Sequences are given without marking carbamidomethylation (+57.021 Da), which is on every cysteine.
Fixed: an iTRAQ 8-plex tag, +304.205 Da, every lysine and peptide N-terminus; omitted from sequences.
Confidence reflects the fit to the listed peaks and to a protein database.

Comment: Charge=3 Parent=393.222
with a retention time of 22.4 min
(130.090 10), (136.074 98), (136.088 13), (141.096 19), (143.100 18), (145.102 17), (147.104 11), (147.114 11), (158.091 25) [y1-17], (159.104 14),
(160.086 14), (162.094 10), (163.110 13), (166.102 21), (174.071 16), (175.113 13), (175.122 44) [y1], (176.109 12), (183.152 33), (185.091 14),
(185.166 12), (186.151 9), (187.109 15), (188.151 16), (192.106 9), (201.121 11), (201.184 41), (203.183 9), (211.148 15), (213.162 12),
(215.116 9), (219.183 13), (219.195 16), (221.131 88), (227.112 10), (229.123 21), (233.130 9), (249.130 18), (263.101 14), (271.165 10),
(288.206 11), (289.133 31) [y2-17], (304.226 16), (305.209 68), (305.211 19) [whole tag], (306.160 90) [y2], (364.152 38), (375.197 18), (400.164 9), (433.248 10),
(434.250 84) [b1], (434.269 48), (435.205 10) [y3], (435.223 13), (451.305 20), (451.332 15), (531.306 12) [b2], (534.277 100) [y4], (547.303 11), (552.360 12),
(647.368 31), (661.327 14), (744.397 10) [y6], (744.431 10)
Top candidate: EPIVEMR (99%)
Calculated mass: 1176.6479 Da
Matched intensity: 29%
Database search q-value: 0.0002
Precursor neutral mass: 1176.644 Da
Order not fixed by the main ion series: none

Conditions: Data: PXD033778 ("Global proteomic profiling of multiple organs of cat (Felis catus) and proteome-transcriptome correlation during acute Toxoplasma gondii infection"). The sample was obtained from Felis catus. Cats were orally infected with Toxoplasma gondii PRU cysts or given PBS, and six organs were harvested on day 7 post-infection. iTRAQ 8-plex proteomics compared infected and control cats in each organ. Experimental condition: time: 7 days post-infection. Peptides were produced with trypsin as the protease. Data acquired on TripleTOF 5600.